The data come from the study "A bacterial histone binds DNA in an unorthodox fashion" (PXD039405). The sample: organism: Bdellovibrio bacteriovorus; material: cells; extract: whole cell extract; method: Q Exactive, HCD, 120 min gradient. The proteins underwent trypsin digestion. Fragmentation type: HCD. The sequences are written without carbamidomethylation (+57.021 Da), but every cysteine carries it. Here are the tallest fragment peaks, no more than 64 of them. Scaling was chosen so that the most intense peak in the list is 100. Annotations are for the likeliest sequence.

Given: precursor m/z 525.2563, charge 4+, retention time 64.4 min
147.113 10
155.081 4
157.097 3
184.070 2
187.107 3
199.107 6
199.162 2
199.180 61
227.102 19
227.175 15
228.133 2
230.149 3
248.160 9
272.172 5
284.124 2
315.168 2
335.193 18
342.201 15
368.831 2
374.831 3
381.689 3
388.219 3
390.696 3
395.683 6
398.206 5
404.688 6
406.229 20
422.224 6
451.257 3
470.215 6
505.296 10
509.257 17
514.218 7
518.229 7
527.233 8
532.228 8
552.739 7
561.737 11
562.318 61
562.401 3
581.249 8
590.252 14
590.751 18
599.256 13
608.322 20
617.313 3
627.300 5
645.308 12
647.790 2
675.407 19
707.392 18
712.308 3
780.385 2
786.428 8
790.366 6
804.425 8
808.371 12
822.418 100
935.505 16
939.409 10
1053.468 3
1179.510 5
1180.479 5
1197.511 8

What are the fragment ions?
m/z 147.113: y1
m/z 248.160: y2
m/z 335.193: y3
m/z 406.229: y4
m/z 505.296: y5
m/z 562.318: y6
m/z 675.407: y7
m/z 451.257: y9²⁺
m/z 532.228: b5
m/z 645.308: b6
m/z 808.371: b7
m/z 404.688: b7²⁺
m/z 939.409: b8
m/z 470.215: b8²⁺
m/z 1053.468: b9
m/z 527.233: b9²⁺
m/z 1197.511: b11
m/z 599.256: b11²⁺
m/z 647.790: b12²⁺
m/z 712.308: b13²⁺
m/z 230.149: y2-H2O
m/z 388.219: y4-H2O
m/z 786.428: y8-H2O
m/z 514.218: b5-H2O
m/z 627.300: b6-H2O
m/z 790.366: b7-H2O
m/z 395.683: b7-H2O²⁺
m/z 518.229: b9-H2O²⁺
m/z 561.737: b10-H2O²⁺
m/z 1179.510: b11-H2O
m/z 1180.479: b11-NH3
m/z 590.252: b11-H2O²⁺
m/z 590.751: b11-NH3²⁺
m/z 617.313: a6
m/z 155.081: int(GP)
m/z 157.097: int(GV)
m/z 199.107: int(PE-CO)
m/z 227.102: int(PE)
m/z 228.133: int(GVA)
m/z 284.124: int(GPE)
m/z 315.168: int(GVAS)

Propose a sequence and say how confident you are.
  EAHGHLYMNSGPEIGVASTK [99%]

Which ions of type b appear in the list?
b5, b6, b7, b8, b9, b11, b12 and b13.